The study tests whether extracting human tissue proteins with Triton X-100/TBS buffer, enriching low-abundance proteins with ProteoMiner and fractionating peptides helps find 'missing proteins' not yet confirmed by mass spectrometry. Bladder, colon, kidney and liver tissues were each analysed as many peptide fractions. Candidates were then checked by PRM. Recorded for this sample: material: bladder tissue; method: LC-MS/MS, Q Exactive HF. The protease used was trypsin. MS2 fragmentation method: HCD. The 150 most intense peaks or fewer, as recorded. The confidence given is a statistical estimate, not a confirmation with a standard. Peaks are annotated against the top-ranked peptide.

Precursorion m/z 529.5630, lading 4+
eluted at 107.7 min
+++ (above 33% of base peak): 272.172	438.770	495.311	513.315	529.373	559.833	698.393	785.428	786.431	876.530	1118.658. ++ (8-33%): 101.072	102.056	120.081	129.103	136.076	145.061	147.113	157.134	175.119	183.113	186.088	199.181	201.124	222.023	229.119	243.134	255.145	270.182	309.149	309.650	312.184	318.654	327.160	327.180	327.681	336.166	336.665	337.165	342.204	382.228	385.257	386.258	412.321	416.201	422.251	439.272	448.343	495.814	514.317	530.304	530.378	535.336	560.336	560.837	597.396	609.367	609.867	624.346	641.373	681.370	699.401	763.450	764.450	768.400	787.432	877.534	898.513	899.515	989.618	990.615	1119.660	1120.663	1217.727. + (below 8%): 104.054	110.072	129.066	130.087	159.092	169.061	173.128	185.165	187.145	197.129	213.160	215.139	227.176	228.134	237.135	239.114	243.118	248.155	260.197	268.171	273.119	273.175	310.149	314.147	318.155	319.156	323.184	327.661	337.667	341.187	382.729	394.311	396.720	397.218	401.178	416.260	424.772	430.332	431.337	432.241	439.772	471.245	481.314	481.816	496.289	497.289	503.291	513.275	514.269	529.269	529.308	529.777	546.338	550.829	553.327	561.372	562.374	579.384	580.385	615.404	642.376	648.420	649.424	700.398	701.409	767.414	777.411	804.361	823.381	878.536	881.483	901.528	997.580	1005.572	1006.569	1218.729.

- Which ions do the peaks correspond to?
  175.119 y1 +R, 272.172 y2 +P, 385.257 y3 +L, 513.315 y4 +Q, 641.373 y5 +Q, 698.393 y6 +G, 785.428 y7 +S, 898.513 y8 +L, 997.580 y9 +V, 323.184 b3 +KGH, 422.251 b4 +V, 535.336 b5 +L, 268.171 b5++, 648.420 b6 +L, 763.450 b7 +D, 382.228 b7++, 876.530 b8 +L, 438.770 b8++, 989.618 b9 +L, 495.311 b9++, 1118.658 b10 +E, 559.833 b10++, 1217.727 b11 +V, 609.367 b11++, 255.145 y2-NH3, 496.289 y4-NH3, 624.346 y5-NH3, 681.370 y6-NH3, 341.187 y6-NH3++, 767.414 y7-H2O, 768.400 y7-NH3, 881.483 y8-NH3, 550.829 b10-H2O++, 145.061 internal SG, 173.128 internal LS-CO, 183.113 internal LS-H2O, 185.165 internal VL-CO, 186.088 internal GQ, 199.181 internal LL-CO, 201.124 internal LS, 213.160 internal VL, 215.139 internal LE-CO, 227.176 internal LL, 229.119 internal LD, 237.135 internal HV, 243.134 internal LE, 273.119 internal SGQ, 314.147 internal GQQ, 342.204 internal LLD, 401.178 internal SGQQ, 471.245 internal DLLE, 101.072 imm(Q), 102.056 imm(E), 110.072 imm(H), 273.175 y2 13C, 382.729 b7++ 13C, 386.258 y3 13C, 439.272 b8++ 13C, 439.772 b8++ 13C2, 495.814 b9++ 13C, 497.289 y4-NH3 13C, 514.317 y4 13C, 560.336 b10++ 13C, 560.837 b10++ 13C2, 609.867 b11++ 13C, 642.376 y5 13C, 649.424 b6 13C, 699.401 y6 13C, 764.450 b7 13C, 786.431 y7 13C, 787.432 y7 13C2, 877.534 b8 13C, 878.536 b8 13C2, 899.515 y8 13C, 990.615 b9 13C, 1119.660 b10 13C, 1120.663 b10 13C2, 1218.729 b11 13C

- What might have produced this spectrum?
  KGHVLLDLLEVLSGQQLPR
Probability correct: 99%